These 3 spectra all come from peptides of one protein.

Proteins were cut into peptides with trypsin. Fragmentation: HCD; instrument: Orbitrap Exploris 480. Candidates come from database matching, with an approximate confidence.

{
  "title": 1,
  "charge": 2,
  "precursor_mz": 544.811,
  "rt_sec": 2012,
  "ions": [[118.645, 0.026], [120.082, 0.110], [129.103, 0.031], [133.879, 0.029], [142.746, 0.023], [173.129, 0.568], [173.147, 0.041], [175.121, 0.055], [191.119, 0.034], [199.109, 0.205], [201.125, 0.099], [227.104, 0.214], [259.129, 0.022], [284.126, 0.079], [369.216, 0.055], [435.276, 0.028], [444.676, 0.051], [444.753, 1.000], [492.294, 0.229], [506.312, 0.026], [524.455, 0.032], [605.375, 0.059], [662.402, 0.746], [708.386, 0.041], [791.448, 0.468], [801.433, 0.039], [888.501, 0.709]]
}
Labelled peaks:
- y8 2+, 444.75
- y6, 662.40
- y8, 888.50
- a2, 173.13
- y7, 791.45
- y4, 492.29
- internal-PE, 227.10
- internal-PE-CO, 199.11
- imm. F, 120.08
- b2, 201.13
- internal-PEG, 284.13
- y5, 605.38
- y1, 175.12
- y3, 435.28
Peptide: SLPEGLGLFR 99%

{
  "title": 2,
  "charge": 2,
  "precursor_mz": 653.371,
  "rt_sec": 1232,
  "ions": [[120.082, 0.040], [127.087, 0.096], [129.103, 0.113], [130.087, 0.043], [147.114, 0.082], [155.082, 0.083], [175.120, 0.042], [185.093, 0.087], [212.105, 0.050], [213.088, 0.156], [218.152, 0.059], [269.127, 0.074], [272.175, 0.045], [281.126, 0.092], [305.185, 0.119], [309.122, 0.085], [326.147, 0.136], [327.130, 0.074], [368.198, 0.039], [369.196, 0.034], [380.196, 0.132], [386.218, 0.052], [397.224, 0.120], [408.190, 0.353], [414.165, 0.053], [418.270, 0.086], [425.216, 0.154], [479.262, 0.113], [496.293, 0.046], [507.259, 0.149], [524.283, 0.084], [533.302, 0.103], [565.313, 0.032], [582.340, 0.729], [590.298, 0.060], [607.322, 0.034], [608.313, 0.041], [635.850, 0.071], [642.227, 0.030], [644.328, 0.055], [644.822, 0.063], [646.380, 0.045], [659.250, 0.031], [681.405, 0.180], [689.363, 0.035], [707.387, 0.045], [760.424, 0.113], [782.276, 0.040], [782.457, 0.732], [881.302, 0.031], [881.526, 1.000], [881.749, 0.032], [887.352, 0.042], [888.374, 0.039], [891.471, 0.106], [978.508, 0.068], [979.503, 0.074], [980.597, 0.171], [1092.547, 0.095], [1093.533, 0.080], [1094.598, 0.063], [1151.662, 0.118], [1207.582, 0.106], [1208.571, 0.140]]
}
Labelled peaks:
- y9, 881.53
- y8, 782.46
- y6, 582.34
- b5-NH3, 408.19
- y7, 681.41
- y10, 980.60
- b5, 425.22
- b6-NH3, 507.26
- b4, 326.15
- a5, 397.22
- y12, 1151.66
- a2, 127.09
- b4-NH3, 309.12
- b6, 524.28
- b2, 155.08
- internal-PGN, 269.13
- y4, 386.22
- b3, 212.11
- a6, 496.29
- y1, 175.12
- b7-NH3, 608.31
- internal-PGNV, 368.20
- y4-NH3, 369.20
- b7-H2O, 607.32
- y6-NH3, 565.31
Peptide: GPGNVVTVPVGPGR 99%

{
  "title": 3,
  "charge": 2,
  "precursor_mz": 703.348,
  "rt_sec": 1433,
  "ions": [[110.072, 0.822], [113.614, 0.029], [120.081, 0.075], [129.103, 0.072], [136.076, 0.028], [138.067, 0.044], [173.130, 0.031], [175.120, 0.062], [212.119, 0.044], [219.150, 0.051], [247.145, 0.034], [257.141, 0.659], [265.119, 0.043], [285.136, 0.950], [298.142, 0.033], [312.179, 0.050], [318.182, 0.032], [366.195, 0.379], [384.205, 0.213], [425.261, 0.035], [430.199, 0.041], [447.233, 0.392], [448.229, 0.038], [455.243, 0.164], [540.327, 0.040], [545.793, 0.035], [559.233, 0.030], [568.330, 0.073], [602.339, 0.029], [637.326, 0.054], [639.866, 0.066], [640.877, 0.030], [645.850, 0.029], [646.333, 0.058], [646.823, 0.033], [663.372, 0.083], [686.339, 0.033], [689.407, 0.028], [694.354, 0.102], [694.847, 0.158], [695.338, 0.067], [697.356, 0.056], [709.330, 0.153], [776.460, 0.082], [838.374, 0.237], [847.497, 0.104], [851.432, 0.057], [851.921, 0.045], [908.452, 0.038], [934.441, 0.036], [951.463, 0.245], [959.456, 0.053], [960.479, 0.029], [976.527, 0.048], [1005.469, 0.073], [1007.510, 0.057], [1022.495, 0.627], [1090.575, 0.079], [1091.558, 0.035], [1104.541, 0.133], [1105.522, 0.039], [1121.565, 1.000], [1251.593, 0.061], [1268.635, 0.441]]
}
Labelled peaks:
- y10, 1121.57
- b2, 285.14
- imm. H, 110.07
- a2, 257.14
- y9, 1022.50
- y11, 1268.64
- y4, 447.23
- b3-H2O, 366.20
- y8, 951.46
- y7, 838.37
- b3, 384.21
- b4, 455.24
- y6, 709.33
- y10-NH3, 1104.54
- imm. F, 120.08
- b5, 568.33
- y9-NH3, 1005.47
- b11 2+, 637.33
- internal-FV-CO, 219.15
- y8-NH3, 934.44
- internal-FV, 247.15
- internal-FVA, 318.18
Peptide: HFVALEFDGTRN 99%

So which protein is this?
Glycosyltransferase RgtA/B/C/D-like domain-containing protein (C3Y92_19470, A0A4P6HT11, Solidesulfovibrio carbinolicus).

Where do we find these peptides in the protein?
SLPEGLGLFR (661-670), GPGNVVTVPVGPGR (844-857), HFVALEFDGTRN (858-869).

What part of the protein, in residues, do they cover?
The sequence coverage is 36 of 869 residues, equal to 4%.